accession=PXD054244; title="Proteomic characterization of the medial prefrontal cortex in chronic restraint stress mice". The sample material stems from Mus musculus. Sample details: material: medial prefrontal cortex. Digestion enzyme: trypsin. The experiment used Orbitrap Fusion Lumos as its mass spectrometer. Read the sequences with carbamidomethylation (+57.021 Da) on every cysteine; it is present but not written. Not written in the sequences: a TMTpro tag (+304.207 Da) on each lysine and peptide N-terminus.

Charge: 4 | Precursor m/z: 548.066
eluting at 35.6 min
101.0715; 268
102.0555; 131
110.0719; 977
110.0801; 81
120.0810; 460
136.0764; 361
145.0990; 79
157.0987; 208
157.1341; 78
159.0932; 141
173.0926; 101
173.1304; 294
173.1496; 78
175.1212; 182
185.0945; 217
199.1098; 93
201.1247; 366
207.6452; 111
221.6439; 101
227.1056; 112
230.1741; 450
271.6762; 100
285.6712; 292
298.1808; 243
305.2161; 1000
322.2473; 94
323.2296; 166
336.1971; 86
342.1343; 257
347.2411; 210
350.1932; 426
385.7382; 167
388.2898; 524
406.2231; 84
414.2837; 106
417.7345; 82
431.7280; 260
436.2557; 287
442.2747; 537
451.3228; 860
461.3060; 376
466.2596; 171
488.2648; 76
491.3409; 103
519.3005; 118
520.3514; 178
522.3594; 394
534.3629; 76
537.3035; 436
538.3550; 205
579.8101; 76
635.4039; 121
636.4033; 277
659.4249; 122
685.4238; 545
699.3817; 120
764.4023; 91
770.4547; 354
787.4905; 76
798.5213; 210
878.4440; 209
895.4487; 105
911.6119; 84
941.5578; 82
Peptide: HQEYLNSILQHAK
Assignment confidence: 0.99
Close rivals: n/a
PTMs: only the fixed ones
Bonds covered: 9 of 12
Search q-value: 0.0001
Measured neutral mass: 2188.235 Da
Residues whose order the peaks leave open: N6-L9
Fragment assignments:
| m/z | ion |
|---|---|
| 101.0715 | imm(Q) |
| 102.0555 | imm(E) |
| 110.0719 | imm(H) |
| 136.0764 | imm(Y) |
| 221.6439 | b1^2 |
| 285.6712 | b2^2 |
| 305.2161 | tag ion |
| 350.1932 | b3^2 |
| 414.2837 | a1 |
| 431.7280 | b4^2 |
| 442.2747 | b1 |
| 451.3228 | y1 |
| 488.2648 | b5^2 |
| 522.3594 | y2 |
| 579.8101 | b7-18^2 |
| 659.4249 | y3 |
| 699.3817 | b3 |
| 770.4547 | y4-17 |
| 787.4905 | y4 |